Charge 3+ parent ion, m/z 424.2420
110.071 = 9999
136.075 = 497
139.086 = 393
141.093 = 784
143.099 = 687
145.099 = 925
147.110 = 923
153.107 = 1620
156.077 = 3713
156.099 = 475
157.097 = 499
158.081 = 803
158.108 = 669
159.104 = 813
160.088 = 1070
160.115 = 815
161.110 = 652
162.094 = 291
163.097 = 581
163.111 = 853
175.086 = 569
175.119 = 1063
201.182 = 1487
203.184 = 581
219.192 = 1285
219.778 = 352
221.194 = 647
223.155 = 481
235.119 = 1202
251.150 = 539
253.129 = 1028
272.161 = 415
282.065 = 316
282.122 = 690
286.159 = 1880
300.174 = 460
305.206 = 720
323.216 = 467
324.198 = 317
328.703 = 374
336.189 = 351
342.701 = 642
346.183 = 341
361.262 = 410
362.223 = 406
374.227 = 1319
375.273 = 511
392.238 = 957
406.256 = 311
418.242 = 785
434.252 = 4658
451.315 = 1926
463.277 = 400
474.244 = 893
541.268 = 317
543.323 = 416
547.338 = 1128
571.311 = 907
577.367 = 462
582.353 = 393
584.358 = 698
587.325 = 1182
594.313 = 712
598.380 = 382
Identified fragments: 175.119 y1 | 346.183 y3 | 474.244 y4 | 587.325 y5 | 434.252 b1 | 547.338 b2 | 342.701 b3++ | 463.277 b5++ | 406.256 a1 | 418.242 precursor-H2O+++ | 110.071 imm(H)
Possible peptides: {"[+304.2054]-ELHLQGNR": "high"}
PTMs: an iTRAQ 8-plex tag on the N-terminus
Formula: C47[13C]7H91N18[15N]O16
Share of listed intensity explained: 34%
Backbone bonds with an ion: 6 of 7
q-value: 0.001
Protein: Ras suppressor protein 1 (C7M84_008395, A0A423T9Q5)
Protein positions: 185-192
Species: Penaeus vannamei
Precursor neutral mass: 1269.704 Da
Order not fixed by the main ion series: G6-N7

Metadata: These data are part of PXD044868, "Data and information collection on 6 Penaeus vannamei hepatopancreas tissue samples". Sampled organism(s): Penaeus vannamei. Sample details: material: hepatopancreas; treatment: white spot syndrome virus infection; time: 12 h post infection. The proteins had been digested by trypsin. The peptides were measured on Q Exactive HF.